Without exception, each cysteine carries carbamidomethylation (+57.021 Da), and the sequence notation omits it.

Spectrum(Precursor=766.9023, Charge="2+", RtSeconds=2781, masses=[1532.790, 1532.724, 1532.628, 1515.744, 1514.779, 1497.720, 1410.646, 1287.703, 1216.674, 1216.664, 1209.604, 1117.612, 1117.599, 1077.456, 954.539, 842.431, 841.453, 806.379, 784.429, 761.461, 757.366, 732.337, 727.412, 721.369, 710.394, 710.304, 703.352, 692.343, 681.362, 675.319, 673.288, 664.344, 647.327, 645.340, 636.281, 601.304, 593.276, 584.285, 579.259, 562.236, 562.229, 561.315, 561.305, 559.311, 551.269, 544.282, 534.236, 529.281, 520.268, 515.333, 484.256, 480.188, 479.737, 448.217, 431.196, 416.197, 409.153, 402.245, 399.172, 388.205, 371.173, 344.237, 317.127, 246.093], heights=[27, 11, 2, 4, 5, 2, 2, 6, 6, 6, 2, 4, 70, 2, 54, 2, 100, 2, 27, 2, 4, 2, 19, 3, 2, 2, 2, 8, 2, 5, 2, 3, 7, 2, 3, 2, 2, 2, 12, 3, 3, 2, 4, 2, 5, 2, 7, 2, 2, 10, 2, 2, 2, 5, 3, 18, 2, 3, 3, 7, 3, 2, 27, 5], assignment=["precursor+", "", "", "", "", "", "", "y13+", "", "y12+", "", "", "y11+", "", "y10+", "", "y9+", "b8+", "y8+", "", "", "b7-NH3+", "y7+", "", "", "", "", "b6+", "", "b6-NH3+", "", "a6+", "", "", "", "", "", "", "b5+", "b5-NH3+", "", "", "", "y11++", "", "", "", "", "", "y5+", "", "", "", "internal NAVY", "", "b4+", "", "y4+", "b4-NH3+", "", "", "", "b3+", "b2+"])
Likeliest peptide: MNAVYLGGPDLGLGR (0.99)
Elemental formula: C67H109N19O20S | Calculated mass: 1531.7817 Da | Share of listed intensity explained: 77% | Cleavages seen: 9 of 14 | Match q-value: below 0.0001 | Neutral mass: 1531.790 Da | Stretches of unproven order: M1-N2, P9-D10, G12-R15

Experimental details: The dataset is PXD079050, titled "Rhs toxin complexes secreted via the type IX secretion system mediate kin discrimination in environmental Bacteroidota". The biological material was derived from Chryseobacterium nematophagum. Sample details: material: culture supernatant (secreted proteins); time: overnight culture; extract: TCA precipitation. Cleaved with trypsin. Analysis was carried out on timsTOF HT.